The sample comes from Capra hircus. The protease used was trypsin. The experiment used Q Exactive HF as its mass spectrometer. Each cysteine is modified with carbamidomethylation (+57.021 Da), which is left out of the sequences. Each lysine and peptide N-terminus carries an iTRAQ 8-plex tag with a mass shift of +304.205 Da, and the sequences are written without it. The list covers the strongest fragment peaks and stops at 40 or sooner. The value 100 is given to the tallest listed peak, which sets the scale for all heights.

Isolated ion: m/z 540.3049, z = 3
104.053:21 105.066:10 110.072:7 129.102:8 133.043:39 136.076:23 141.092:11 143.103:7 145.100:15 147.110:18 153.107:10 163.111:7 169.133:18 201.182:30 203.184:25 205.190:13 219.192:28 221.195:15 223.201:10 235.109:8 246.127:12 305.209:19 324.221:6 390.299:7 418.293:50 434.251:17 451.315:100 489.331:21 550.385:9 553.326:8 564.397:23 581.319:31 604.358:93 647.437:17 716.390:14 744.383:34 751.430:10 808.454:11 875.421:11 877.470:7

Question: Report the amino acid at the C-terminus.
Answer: It is lysine (K).

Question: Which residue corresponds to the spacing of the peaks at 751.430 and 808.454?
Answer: Difference 57.024, in line with glycine (G) (residue mass 57.021).

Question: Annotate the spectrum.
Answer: 451.32 y1 +K, 564.40 y2 +L, 418.29 b1 +L, 489.33 b2 +A, 604.36 b3 +D, 751.43 b4 +F, 808.45 b5 +G, 877.47 b6-H2O, 390.30 a1, 133.04 immonium C(cam), 305.21 tag ion

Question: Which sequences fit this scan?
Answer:
1. LADFGSCLK (prob. 0.99)

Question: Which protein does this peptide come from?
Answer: Serine/threonine-protein kinase MRCK alpha (A0A8C2R177), residues 217 to 225; number of other genes with the same peptide: 15.

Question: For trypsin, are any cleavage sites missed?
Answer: Missed cleavages: none.